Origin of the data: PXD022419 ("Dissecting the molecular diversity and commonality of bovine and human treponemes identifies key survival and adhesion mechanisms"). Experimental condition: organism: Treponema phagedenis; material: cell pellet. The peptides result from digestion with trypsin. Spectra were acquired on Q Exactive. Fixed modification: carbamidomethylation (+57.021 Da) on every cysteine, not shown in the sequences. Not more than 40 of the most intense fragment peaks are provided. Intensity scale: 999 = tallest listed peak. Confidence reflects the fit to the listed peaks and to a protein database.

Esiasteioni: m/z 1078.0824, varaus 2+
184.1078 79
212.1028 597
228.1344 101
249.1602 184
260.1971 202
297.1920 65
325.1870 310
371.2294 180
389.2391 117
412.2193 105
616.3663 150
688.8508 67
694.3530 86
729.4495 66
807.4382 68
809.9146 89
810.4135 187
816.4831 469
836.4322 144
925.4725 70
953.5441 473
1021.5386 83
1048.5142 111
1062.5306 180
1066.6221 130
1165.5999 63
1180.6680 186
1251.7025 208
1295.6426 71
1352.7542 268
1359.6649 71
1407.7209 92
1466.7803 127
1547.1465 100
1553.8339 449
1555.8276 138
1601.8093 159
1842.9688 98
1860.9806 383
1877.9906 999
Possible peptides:
1) LYPDLSNTANLHSLNIEIK, probability 90%
Modified residues: none
Molecular formula: C96H155N25O31
Mass error: +8.4 ppm
Share of listed intensity explained: 47%
Backbone bonds with an ion: 12 of 18
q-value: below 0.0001
Residues the ladder does not order: Y2-L5, S6-N7, N15-I16, I18-K19
Ions assigned:
228.1344: internal-NL
249.1602: a2
260.1971: y2
371.2294: y3-H2O
389.2391: y3
616.3663: y5
729.4495: y6
816.4831: y7
953.5441: y8
1021.5386: y18 2+
1066.6221: y9
1180.6680: y10
1251.7025: y11
1352.7542: y12
1553.8339: y14
1860.9806: y17-H2O